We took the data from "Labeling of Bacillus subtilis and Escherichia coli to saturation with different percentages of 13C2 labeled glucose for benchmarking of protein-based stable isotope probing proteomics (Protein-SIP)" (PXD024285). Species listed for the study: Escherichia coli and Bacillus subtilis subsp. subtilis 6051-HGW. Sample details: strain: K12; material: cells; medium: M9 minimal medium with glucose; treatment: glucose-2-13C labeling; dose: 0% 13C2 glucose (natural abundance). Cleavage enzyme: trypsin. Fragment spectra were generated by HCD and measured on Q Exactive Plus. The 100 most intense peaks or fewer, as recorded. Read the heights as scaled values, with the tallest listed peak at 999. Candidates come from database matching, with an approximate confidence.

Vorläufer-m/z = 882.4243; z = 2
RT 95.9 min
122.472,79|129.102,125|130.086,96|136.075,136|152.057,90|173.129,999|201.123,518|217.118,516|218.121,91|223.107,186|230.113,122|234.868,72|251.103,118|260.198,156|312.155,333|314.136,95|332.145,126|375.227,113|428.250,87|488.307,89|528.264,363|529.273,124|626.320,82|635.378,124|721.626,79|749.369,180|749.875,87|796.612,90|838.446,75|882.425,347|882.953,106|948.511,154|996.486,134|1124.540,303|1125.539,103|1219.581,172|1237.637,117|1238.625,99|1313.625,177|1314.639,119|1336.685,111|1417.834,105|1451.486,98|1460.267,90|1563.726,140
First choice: TVSYDSYQNAFIDLK 0.99
PTMs: none | Chemical formula: C80H118N18O27 | Monoisotopic mass: 1762.8414 Da | Error: -4.2 ppm | Cleavages seen: 7 of 14 | Protein match: ABC transporter arginine-binding protein 1 (artJ, P30860) | Residues: 150-164 | Precursor neutral mass: 1762.834 Da
Labelled peaks: 129.102 y1-H2O, 130.086 y1-NH3, 136.075 immonium Y, 173.129 a2, 201.123 b2, 223.107 SY-CO internal, 251.103 SY internal, 260.198 y2, 375.227 y3, 488.307 y4, 635.378 y5, 882.425 precursor++, 948.511 y8, 1313.625 y11, 1314.639 y11 13C, 1563.726 y13